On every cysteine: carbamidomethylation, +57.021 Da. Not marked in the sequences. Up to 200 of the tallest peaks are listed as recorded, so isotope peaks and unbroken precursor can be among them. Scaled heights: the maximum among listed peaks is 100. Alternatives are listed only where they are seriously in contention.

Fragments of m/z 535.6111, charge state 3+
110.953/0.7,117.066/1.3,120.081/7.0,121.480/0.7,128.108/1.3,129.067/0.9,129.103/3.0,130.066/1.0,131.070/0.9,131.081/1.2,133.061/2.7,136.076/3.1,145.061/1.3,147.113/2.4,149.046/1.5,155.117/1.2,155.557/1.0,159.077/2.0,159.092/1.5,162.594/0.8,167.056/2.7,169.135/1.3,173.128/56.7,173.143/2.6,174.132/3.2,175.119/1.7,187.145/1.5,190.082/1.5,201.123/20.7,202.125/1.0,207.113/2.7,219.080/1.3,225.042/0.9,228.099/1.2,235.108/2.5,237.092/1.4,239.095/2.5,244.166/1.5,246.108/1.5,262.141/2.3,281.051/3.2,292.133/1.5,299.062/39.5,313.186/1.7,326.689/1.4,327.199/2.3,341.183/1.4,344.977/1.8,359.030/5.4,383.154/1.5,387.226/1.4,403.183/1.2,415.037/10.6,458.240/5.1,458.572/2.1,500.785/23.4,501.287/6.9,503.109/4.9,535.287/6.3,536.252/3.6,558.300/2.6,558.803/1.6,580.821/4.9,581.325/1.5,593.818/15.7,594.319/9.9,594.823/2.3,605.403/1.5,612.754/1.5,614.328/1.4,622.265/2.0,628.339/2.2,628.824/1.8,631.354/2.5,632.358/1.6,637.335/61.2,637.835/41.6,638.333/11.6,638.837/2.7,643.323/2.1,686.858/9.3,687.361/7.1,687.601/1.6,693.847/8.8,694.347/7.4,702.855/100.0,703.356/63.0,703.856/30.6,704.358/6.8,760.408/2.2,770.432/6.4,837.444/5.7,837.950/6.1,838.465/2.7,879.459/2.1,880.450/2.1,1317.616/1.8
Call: SLMSADNVRQQLSR
Confidence in the match: 99%
PTMs: none; Precursor error: +0.9 ppm; Explained intensity: 70%; Bonds covered: 7 of 13; Protein match: ATP-dependent RNA helicase DHX15 (DHX15, O43143); Measured neutral mass: 1603.811 Da
Fragment ions: {"131.081": "int. SA-28", "159.077": "int. SA", "173.128": "a2", "174.132": "a2 isotope", "175.119": "y1", "201.123": "b2", "202.125": "b2 isotope", "219.080": "int. MS", "500.785": "y8^2+", "501.287": "y8^2+ isotope", "558.300": "y9^2+", "558.803": "y9^2+ isotope", "593.818": "y10^2+", "594.319": "y10^2+ isotope", "594.823": "y10^2+ 2nd isotope", "614.328": "y5-17", "628.824": "y11-17^2+", "631.354": "y5", "632.358": "y5 isotope", "637.335": "y11^2+", "637.835": "y11^2+ isotope", "638.333": "y11^2+ 2nd isotope", "638.837": "y11^2+ 3rd isotope", "693.847": "y12-18^2+", "694.347": "y12-18^2+ isotope", "702.855": "y12^2+", "703.356": "y12^2+ isotope", "703.856": "y12^2+ 2nd isotope", "704.358": "y12^2+ 3rd isotope", "770.432": "y6-17"}

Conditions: Species: Homo sapiens. The sample: strain: U2OS; extract: His10-SUMO-2 conjugate purification (denaturing). Digestion of the proteins employed trypsin. The fragments were produced by HCD.